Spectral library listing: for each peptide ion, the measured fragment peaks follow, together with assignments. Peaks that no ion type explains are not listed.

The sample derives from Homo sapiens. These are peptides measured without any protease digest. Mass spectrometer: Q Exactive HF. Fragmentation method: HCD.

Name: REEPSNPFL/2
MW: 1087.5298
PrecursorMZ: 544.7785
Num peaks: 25
86.10 19 imm(L/I)
87.06 8 imm(N)
120.08 4 imm(F)
132.10 8 y1
217.14 25 internal PF-CO
245.13 14 internal PF
256.63 2 b4^2+
279.17 6 y2
286.15 2 b2
291.14 5 b5-H2O^2+
348.16 10 b6-H2O^2+
357.17 2 b6^2+
376.23 11 y3
405.69 4 b7^2+
415.20 12 b3
536.26 2 precursor-NH3^2+
581.27 6 b5-H2O
599.28 5 b5
685.33 8 a6
695.32 2 b6-H2O
696.30 5 b6-NH3
713.33 100 b6
929.46 2 a8
957.45 3 b8
958.44 2 b8 M+1
Match confidence: high